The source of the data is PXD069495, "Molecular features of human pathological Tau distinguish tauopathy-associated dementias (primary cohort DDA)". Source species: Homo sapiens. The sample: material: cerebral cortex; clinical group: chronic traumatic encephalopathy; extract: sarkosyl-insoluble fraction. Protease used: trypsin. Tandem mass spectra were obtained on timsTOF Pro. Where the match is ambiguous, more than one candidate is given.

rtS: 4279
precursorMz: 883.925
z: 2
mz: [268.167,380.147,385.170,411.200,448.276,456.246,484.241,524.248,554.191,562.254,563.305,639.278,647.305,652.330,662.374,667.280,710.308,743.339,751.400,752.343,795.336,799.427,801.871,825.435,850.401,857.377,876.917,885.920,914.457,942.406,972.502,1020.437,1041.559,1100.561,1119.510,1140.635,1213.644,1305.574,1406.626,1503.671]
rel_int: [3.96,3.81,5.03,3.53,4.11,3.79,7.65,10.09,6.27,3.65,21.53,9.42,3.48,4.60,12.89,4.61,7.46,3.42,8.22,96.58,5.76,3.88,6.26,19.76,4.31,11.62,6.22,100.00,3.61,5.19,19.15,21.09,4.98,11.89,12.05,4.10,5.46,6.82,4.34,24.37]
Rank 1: YTDC[Propionamide]LQFYVN[Deamidated]STLK
Estimated confidence: 99%
PTMs: propionamide on C4 and deamidation on N10
Molecular formula: C80H119N17O26S
Intensity explained: 26%
Fragment annotation: 380.147 b3 | 448.276 y4 | 554.191 b4 | 563.305 y5 | 639.278 a5 | 662.374 y6 | 667.280 b5 | 743.339 y12-NH3^2+ | 795.336 b6 | 825.435 y7 | 942.406 b7 | 972.502 y8 | 1100.561 y9 | 1213.644 y10